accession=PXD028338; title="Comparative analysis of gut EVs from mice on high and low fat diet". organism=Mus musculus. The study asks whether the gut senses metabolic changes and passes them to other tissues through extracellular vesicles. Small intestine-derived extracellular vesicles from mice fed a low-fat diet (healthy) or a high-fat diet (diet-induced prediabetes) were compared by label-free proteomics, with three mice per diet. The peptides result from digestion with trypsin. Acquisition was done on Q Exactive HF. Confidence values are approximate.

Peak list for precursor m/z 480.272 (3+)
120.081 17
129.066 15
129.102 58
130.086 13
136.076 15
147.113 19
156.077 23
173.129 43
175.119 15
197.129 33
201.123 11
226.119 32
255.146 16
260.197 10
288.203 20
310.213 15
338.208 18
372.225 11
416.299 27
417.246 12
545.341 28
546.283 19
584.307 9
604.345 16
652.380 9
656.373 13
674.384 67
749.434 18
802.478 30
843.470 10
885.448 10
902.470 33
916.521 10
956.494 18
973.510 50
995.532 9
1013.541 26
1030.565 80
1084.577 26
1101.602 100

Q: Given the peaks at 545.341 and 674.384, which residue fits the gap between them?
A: It works out to 129.043, which fits glutamate (E) (residue mass 129.043).

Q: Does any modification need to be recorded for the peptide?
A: Yes, the peptide carries cyclisation to pyroglutamate on the N-terminus.

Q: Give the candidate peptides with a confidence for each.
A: {"[Gln->pyro-Glu]-QLIAGGNKEELRK": "99%"}

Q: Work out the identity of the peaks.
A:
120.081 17 ?
129.066 15 int(AG)
129.102 58 y1-H2O
130.086 13 y1-NH3
136.076 15 ?
147.113 19 y1
156.077 23 ?
173.129 43 ?
175.119 15 ?
197.129 33 a2
201.123 11 ?
226.119 32 ?
255.146 16 ?
260.197 10 ?
288.203 20 ?
310.213 15 a3
338.208 18 b3
372.225 11 ?
416.299 27 y3
417.246 12 ?
545.341 28 y4
546.283 19 ?
584.307 9 ?
604.345 16 ?
652.380 9 ?
656.373 13 y5-H2O
674.384 67 y5
749.434 18 ?
802.478 30 y6
843.470 10 ?
885.448 10 ?
902.470 33 ?
916.521 10 y7
956.494 18 ?
973.510 50 ?
995.532 9 ?
1013.541 26 y9-NH3
1030.565 80 y9
1084.577 26 y10-NH3
1101.602 100 y10

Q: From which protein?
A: Phosphopentomutase (Pgm2, Q7TSV4), residues 45 to 57.

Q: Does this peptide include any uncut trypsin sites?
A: 2; cleavage was missed after K8 and R12.

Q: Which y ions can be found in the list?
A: y1, y3, y4, y5, y6, y7, y9 and y10.